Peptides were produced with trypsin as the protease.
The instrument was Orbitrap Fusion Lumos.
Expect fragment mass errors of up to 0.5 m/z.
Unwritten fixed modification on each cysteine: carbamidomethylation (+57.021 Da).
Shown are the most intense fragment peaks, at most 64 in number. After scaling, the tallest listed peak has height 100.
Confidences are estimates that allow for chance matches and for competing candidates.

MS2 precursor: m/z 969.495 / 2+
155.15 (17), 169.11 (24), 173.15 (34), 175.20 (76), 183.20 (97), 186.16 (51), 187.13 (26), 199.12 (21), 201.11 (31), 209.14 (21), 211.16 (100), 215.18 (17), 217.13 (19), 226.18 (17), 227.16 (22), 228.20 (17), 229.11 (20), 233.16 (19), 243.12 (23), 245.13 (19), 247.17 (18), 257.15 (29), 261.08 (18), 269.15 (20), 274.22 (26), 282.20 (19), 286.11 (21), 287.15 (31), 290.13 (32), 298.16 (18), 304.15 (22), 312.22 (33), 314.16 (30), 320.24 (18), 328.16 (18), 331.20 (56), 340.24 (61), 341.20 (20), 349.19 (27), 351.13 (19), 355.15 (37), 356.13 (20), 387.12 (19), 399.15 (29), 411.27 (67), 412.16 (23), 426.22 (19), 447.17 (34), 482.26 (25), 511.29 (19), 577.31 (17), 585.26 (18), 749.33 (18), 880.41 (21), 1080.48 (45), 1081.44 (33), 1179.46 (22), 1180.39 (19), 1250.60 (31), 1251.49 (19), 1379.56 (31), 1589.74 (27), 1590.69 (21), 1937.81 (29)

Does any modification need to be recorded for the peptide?
None to report.

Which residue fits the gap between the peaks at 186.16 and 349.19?
The gap amounts to 163.03; the matching residue is tyrosine (Y) at residue mass 163.06.

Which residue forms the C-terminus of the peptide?
R = arginine.

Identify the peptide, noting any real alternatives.
GKYPLEAVSIMATICER (very strong)

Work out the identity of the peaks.
  175.20 y1
  304.15 y2
  577.31 y4
  749.33 y6
  880.41 y7
  1080.48 y9
  1179.46 y10
  1250.60 y11
  1379.56 y12
  1589.74 y14
  186.16 b2
  349.19 b3
  286.11 y2-H2O
  287.15 y2-NH3
  447.17 y3-NH3
  169.11 b2-NH3
  331.20 b3-H2O
  1081.44 y9+i
  1180.39 y10+i
  1251.49 y11+i
  1590.69 y14+i

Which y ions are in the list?
y1, y2, y4, y6, y7, y9, y10, y11, y12 and y14.

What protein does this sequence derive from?
Pyruvate kinase I (pykF, P0AD62), residues 318 to 334.

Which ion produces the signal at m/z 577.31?
m/z 577.31 corresponds to y4, i.e. the last 4 residues (ICER), charge 1+.

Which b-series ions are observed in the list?
b2 and b3.